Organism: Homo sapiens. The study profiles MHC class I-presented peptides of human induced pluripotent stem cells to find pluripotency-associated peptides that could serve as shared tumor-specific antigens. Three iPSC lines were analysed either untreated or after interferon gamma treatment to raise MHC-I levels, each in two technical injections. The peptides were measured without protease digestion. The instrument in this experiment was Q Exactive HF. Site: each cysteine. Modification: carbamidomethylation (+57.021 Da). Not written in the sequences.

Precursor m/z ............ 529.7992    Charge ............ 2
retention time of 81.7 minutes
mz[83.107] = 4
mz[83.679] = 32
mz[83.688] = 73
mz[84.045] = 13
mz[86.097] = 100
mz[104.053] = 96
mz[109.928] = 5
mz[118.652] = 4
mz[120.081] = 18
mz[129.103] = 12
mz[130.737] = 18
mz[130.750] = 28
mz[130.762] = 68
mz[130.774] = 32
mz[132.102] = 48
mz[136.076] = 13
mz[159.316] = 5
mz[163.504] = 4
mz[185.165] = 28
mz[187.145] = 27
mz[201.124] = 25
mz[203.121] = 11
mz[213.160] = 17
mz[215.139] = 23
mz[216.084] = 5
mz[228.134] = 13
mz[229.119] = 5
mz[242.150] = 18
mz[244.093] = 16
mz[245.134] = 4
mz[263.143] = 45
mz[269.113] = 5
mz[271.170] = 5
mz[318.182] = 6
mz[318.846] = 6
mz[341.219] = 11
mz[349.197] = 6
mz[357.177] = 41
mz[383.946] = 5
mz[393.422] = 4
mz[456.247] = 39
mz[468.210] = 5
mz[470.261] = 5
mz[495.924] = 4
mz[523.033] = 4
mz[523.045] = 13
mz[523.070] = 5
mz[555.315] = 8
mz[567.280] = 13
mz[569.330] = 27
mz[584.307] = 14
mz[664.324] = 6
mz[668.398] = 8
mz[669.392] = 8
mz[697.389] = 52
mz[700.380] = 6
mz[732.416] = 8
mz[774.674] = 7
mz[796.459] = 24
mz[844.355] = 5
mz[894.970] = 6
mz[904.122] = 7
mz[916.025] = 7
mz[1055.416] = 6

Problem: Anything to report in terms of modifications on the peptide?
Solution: No modification to report.

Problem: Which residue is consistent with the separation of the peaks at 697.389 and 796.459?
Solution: Spacing 99.070 -> valine (V), residue mass 99.068.

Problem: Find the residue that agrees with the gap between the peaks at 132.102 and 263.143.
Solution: The interval measures 131.041 and matches methionine (M), residue mass 131.040.

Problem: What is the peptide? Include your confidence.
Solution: VLQDIQVML
Posterior probability: 0.99

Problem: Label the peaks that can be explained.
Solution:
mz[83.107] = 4 [?]
mz[83.679] = 32 [?]
mz[83.688] = 73 [?]
mz[84.045] = 13 [immonium Q-NH3]
mz[86.097] = 100 [immonium L/I]
mz[104.053] = 96 [immonium M]
mz[109.928] = 5 [?]
mz[118.652] = 4 [?]
mz[120.081] = 18 [?]
mz[129.103] = 12 [?]
mz[130.737] = 18 [?]
mz[130.750] = 28 [?]
mz[130.762] = 68 [?]
mz[130.774] = 32 [?]
mz[132.102] = 48 [y1]
mz[136.076] = 13 [?]
mz[159.316] = 5 [?]
mz[163.504] = 4 [?]
mz[185.165] = 28 [a2]
mz[187.145] = 27 [?]
mz[201.124] = 25 [int(DI-CO)]
mz[203.121] = 11 [?]
mz[213.160] = 17 [b2]
mz[215.139] = 23 [?]
mz[216.084] = 5 [?]
mz[228.134] = 13 [int(QV)]
mz[229.119] = 5 [int(DI)]
mz[242.150] = 18 [int(LQ)]
mz[244.093] = 16 [int(QD)]
mz[245.134] = 4 [y2-H2O]
mz[263.143] = 45 [y2]
mz[269.113] = 5 [?]
mz[271.170] = 5 [?]
mz[318.182] = 6 [?]
mz[318.846] = 6 [?]
mz[341.219] = 11 [b3]
mz[349.197] = 6 [?]
mz[357.177] = 41 [int(LQD)]
mz[383.946] = 5 [?]
mz[393.422] = 4 [?]
mz[456.247] = 39 [b4]
mz[468.210] = 5 [?]
mz[470.261] = 5 [int(LQDI)]
mz[495.924] = 4 [?]
mz[523.033] = 4 [?]
mz[523.045] = 13 [?]
mz[523.070] = 5 [?]
mz[555.315] = 8 [?]
mz[567.280] = 13 [?]
mz[569.330] = 27 [b5]
mz[584.307] = 14 [?]
mz[664.324] = 6 [?]
mz[668.398] = 8 [?]
mz[669.392] = 8 [a6]
mz[697.389] = 52 [b6]
mz[700.380] = 6 [?]
mz[732.416] = 8 [?]
mz[774.674] = 7 [?]
mz[796.459] = 24 [b7]
mz[844.355] = 5 [?]
mz[894.970] = 6 [?]
mz[904.122] = 7 [?]
mz[916.025] = 7 [?]
mz[1055.416] = 6 [?]

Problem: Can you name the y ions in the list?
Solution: y1 and y2.